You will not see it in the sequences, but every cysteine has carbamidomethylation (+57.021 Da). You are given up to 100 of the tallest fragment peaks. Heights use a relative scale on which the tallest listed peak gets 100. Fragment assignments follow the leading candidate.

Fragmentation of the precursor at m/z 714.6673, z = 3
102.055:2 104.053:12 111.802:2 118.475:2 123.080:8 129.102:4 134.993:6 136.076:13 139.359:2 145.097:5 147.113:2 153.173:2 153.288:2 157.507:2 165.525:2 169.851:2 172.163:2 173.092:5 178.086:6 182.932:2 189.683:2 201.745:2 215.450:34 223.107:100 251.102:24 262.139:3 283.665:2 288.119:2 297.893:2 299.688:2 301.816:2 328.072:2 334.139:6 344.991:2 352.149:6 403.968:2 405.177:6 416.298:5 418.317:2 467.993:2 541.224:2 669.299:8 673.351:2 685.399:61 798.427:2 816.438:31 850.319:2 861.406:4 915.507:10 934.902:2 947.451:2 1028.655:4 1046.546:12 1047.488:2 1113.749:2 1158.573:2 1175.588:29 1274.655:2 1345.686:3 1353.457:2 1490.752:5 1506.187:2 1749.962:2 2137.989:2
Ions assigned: 102.06 = imm(E) | 104.05 = imm(M) | 129.10 = y1-18 | 136.08 = imm(Y) | 145.10 = int TA-28 | 147.11 = y1 | 173.09 = int TA | 223.11 = a2 | 251.10 = b2 | 288.12 = int TAD | 334.14 = b3-18 | 352.15 = b3 | 405.18 = b4-18 | 416.30 = y3 | 673.35 = y12^2 | 685.40 = y6 | 798.43 = y7-18 | 816.44 = y7 | 850.32 = b9-18 | 915.51 = y8 | 1046.55 = y9 | 1158.57 = y10-17 | 1175.59 = y10 | 1274.66 = y11 | 1345.69 = y12
Peptide call: SYTADDGSAVEMVMPGDRIK
Chance of being right: 0.99
Mass error: +1.5 ppm; Explained intensity: 73%; Cleavages seen: 11 of 19; Order not shown by the fragments: S1-Y2, A4-S8, P15-D17, R18-I19

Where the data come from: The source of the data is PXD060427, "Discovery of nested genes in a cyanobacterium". The material is from Synechocystis sp. PCC 6803. Cleavage enzyme: trypsin. Instrument | Q Exactive HF. The software merged each recognised isotope cluster into one peak at charge 1.